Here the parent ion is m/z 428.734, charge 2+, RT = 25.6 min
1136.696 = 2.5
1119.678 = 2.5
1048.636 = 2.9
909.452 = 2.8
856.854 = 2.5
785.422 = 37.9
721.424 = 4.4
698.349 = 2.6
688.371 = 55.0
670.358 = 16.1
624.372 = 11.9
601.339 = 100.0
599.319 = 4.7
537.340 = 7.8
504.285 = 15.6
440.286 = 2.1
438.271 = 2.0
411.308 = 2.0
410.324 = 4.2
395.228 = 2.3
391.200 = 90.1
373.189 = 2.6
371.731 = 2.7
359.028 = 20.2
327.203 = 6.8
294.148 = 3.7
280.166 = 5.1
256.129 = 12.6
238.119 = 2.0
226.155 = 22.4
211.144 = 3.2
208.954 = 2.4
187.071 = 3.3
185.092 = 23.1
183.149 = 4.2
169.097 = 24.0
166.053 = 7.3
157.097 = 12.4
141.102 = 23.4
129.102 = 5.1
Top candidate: APSPLPKM(+15.99)
Certainty: confident, 99%
PTMs: oxidation on M8
Explained intensity: 88%
Species: Homo sapiens
Observed mass: 855.453 Da
Fragment assignments:
1136.696 = 2.5 = ?
1119.678 = 2.5 = ?
1048.636 = 2.9 = ?
909.452 = 2.8 = ?
856.854 = 2.5 = ?
785.422 = 37.9 = y(7)
721.424 = 4.4 = y(7)-CH4SO
698.349 = 2.6 = ?
688.371 = 55.0 = y(6)
670.358 = 16.1 = y(6)-H2O
624.372 = 11.9 = y(6)-CH4SO
601.339 = 100.0 = y(5)
599.319 = 4.7 = ?
537.340 = 7.8 = y(5)-CH4SO
504.285 = 15.6 = y(4)
440.286 = 2.1 = y(4)-CH4SO
438.271 = 2.0 = ?
411.308 = 2.0 = ?
410.324 = 4.2 = ?
395.228 = 2.3 = int(PSPL)
391.200 = 90.1 = y(3)
373.189 = 2.6 = y(3)-H2O
371.731 = 2.7 = ?
359.028 = 20.2 = ?
327.203 = 6.8 = y(3)-CH4SO
294.148 = 3.7 = y(2)
280.166 = 5.1 = ?
256.129 = 12.6 = b(3)
238.119 = 2.0 = b(3)-H2O
226.155 = 22.4 = int(PK)
211.144 = 3.2 = int(PL)
208.954 = 2.4 = ?
187.071 = 3.3 = ?
185.092 = 23.1 = int(PS)
183.149 = 4.2 = int(PL-CO)
169.097 = 24.0 = b(2)
166.053 = 7.3 = y(1)
157.097 = 12.4 = int(PS-CO)
141.102 = 23.4 = a(2)
129.102 = 5.1 = ?

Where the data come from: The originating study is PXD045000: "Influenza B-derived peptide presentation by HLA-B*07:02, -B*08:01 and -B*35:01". Species sampled: Homo sapiens. Protease: none. The instrument in this experiment was Q Exactive.